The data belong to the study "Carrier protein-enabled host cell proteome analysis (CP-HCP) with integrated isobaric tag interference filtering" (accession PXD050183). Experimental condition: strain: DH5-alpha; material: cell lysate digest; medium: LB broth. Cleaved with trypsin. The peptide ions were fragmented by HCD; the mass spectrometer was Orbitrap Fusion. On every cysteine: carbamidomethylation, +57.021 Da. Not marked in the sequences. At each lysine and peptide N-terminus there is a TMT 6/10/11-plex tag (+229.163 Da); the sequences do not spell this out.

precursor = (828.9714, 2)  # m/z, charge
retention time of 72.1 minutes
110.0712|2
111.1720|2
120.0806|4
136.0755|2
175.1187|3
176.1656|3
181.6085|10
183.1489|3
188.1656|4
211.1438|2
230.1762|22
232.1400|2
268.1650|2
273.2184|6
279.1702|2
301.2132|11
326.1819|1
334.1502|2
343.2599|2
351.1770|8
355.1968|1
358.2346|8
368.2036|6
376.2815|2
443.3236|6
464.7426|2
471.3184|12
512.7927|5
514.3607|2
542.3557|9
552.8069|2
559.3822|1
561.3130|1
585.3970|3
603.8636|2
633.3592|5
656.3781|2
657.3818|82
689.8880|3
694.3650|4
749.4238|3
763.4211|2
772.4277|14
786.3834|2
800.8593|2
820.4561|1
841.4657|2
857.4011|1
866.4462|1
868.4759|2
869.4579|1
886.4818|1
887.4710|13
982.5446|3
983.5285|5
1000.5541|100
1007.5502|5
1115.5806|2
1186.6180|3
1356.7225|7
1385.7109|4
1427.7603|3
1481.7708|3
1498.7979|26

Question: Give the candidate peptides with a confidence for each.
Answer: AGLADPNRPIGSFL (99%)

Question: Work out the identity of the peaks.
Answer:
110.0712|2 n/a
111.1720|2 n/a
120.0806|4 imm(F)
136.0755|2 n/a
175.1187|3 n/a
176.1656|3 n/a
181.6085|10 n/a
183.1489|3 PI-CO internal
188.1656|4 n/a
211.1438|2 PI internal
230.1762|22 n/a
232.1400|2 n/a
268.1650|2 PIG internal
273.2184|6 n/a
279.1702|2 y2
301.2132|11 b1
326.1819|1 n/a
334.1502|2 n/a
343.2599|2 n/a
351.1770|8 n/a
355.1968|1 PIGS internal
358.2346|8 b2
368.2036|6 PNR internal
376.2815|2 n/a
443.3236|6 a3
464.7426|2 n/a
471.3184|12 b3
512.7927|5 b8++
514.3607|2 n/a
542.3557|9 b4
552.8069|2 b9-NH3++
559.3822|1 n/a
561.3130|1 b9++
585.3970|3 n/a
603.8636|2 n/a
633.3592|5 y6
656.3781|2 n/a
657.3818|82 b5
689.8880|3 b12++
694.3650|4 n/a
749.4238|3 n/a
763.4211|2 b13++
772.4277|14 y7-NH3
786.3834|2 n/a
800.8593|2 n/a
820.4561|1 p-NH3++
841.4657|2 n/a
857.4011|1 n/a
866.4462|1 n/a
868.4759|2 b7
869.4579|1 n/a
886.4818|1 y8-NH3
887.4710|13 n/a
982.5446|3 y9-H2O
983.5285|5 y9-NH3
1000.5541|100 y9
1007.5502|5 b8-NH3
1115.5806|2 y10
1186.6180|3 y11
1356.7225|7 y13
1385.7109|4 n/a
1427.7603|3 n/a
1481.7708|3 n/a
1498.7979|26 n/a

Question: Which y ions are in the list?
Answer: y2, y6, y9, y10, y11 and y13.

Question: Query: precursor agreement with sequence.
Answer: The theoretical value, m/z 828.9672, yields a relative error of +5.1 ppm.

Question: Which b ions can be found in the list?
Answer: b1, b2, b3, b4, b5, b7, b8, b9, b12 and b13.

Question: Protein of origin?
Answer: Chaperone protein ClpB (clpB, P63285), residues 589 to 602.